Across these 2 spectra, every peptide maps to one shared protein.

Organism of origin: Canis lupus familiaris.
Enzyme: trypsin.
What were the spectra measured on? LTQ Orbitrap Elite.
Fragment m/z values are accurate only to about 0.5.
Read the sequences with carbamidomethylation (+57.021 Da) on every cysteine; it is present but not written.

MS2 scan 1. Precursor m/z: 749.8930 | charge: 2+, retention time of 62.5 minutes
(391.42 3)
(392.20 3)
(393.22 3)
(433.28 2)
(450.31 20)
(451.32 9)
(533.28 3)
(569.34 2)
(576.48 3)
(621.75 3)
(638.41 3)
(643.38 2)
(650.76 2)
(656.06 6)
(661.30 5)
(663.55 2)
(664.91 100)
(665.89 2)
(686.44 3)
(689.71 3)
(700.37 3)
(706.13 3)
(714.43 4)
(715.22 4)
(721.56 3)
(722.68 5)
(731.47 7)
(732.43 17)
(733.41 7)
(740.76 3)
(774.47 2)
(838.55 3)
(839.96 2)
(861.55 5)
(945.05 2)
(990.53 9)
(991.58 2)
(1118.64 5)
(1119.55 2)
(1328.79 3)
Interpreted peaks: 533.28 y4; 661.30 y5; 774.47 y6; 861.55 y7; 990.53 y8; 1118.64 y9; 1328.79 y11; 664.91 y11++; 700.37 y12++; 638.41 b6; 838.55 b8; 643.38 y5-H2O; 991.58 y8 M+1; 1119.55 y9 M+1
Top candidate: VAPLQESIQEQEK (99%)

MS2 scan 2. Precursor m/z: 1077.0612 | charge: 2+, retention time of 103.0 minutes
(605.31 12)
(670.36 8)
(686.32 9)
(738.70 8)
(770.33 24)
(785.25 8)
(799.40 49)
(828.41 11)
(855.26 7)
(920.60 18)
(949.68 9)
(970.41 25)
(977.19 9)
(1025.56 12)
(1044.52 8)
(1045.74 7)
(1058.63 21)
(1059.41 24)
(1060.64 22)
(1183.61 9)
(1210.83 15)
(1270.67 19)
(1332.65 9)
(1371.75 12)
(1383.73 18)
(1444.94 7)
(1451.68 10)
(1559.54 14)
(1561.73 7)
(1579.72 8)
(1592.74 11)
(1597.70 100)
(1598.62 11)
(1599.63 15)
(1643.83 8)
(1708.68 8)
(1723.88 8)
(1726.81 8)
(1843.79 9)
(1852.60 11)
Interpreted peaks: 770.33 y6; 970.41 y8; 1270.67 y11; 1371.75 y12; 686.32 y12++; 1597.70 y14; 799.40 y14++; 1726.81 y15; 920.60 y16++; 977.19 y17++; 1183.61 b11; 1383.73 b13; 1643.83 b15; 1843.79 b17; 1579.72 y14-H2O; 1708.68 y15-H2O; 1598.62 y14 M+1
Top candidate: ISILEPETGKDLSPYEAYK (99%)

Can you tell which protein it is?
Envoplakin (EVPL, A0A8P0SAJ2).